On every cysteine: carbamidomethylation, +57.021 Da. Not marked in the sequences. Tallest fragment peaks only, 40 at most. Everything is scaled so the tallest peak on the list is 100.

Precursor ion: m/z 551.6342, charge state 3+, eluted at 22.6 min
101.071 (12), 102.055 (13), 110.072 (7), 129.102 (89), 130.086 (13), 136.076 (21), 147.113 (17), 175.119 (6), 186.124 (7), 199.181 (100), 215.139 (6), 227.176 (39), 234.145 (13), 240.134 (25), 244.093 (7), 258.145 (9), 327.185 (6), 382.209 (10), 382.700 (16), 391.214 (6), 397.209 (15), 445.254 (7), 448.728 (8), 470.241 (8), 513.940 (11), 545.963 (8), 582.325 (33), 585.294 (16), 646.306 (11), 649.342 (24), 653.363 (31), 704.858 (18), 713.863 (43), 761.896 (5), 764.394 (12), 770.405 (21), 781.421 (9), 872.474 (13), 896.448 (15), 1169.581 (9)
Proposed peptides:
* LLEKSSVDQAGKYSK	confident, 99%
PTMs: none | Elemental formula: C72H121N19O25 | Mass error: +1.6 ppm | Explained intensity: 94% | Bond coverage: 11 of 14 | Source protein: U3 small nucleolar ribonucleoprotein protein MPP10 (MPHOSPH10, O00566) | Residues: 598-612 | Precursor neutral mass: 1651.881 Da
Ion assignments:
147.113: y1
234.145: y2
397.209: y3
582.325: y5
653.363: y6
327.185: y6++
781.421: y7
391.214: y7++
896.448: y8
448.728: y8++
1169.581: y11
585.294: y11++
649.342: y12++
713.863: y13++
770.405: y14++
513.940: y14+++
227.176: b2
872.474: b8
129.102: y1-H2O
130.086: y1-NH3
764.394: y7-NH3
382.209: y7-H2O++
382.700: y7-NH3++
704.858: y13-H2O++
761.896: y14-NH3++
199.181: a2
545.963: precursor-NH3+++
186.124: int(GK)
240.134: int(EK-H2O)
244.093: int(DQ)
258.145: int(EK)
101.071: immonium Q
102.055: immonium E
136.076: immonium Y

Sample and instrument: The sample is from Homo sapiens. The peptides come from proteins digested with trypsin. Fragmented using HCD.